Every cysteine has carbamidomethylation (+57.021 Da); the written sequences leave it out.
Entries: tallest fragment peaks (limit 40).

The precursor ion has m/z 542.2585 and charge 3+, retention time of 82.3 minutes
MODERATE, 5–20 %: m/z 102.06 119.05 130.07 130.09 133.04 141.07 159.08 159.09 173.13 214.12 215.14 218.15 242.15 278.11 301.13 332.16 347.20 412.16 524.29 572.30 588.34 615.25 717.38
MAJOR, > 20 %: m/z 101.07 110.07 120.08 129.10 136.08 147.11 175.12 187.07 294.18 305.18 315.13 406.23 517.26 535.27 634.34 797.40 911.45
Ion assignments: 147.11 = y1; 218.15 = y2; 305.18 = y3; 406.23 = y4; 535.27 = y5; 634.34 = y6; 797.40 = y7; 911.45 = y8; 187.07 = b2; 315.13 = b3; 615.25 = b5; 129.10 = y1-H2O; 130.09 = y1-NH3; 517.26 = y5-H2O; 159.08 = a2; 214.12 = internal NV; 278.11 = internal NY; 301.13 = internal WN; 101.07 = imm(Q); 102.06 = imm(E); 136.08 = imm(Y); 159.09 = imm(W)
Sequence: ADQWNVNYVETSAK
Posterior probability: 99%
Modified residues: none
Chemical formula: C71H105N19O25
Calculated mass: 1623.7529 Da
Mass error: +0.5 ppm
Explained intensity: 69%
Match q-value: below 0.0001
Source protein: Ras-related protein Ral-A (Rala, P63321)
Location: 146-159
Order not fixed by the main ion series: A1-D2, W4-N5

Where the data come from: Sample organism: Mus musculus. The sample: genotype: wild type; material: forebrain; extract: integral membrane fraction (carbonate-extracted); time: adult. Protease used: trypsin.